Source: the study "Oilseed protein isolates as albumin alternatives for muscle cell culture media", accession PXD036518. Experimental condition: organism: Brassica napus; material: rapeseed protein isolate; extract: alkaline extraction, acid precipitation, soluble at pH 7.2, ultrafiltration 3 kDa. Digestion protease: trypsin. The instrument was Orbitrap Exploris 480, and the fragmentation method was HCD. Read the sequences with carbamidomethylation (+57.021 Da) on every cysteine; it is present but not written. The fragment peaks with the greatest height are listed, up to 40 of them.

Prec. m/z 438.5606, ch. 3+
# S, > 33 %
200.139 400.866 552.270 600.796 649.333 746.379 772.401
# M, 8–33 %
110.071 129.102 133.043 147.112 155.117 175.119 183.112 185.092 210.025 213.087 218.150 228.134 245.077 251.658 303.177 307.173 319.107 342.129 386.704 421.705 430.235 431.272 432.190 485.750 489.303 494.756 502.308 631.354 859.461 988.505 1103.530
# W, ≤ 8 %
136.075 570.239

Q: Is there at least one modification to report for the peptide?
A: No modification to report.

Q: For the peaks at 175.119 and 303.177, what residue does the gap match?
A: The peaks are 128.058 apart, matching glutamine (Q) with residue mass 128.059.

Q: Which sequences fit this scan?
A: IPDELDEAKQR
Chance of being right: 99%

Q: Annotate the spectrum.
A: 175.119 y1, 251.658 y4^2, 303.177 y2, 307.173 y5-18^2, 342.129 PDE internal, 400.866 y10^3, 430.235 y7^2, 431.272 y3, 485.750 y8-18^2, 494.756 y8^2, 502.308 y4, 552.270 y9^2, 570.239 PDELD internal, 600.796 y10^2, 631.354 y5, 746.379 y6, 859.461 y7, 988.505 y8, 1103.530 y9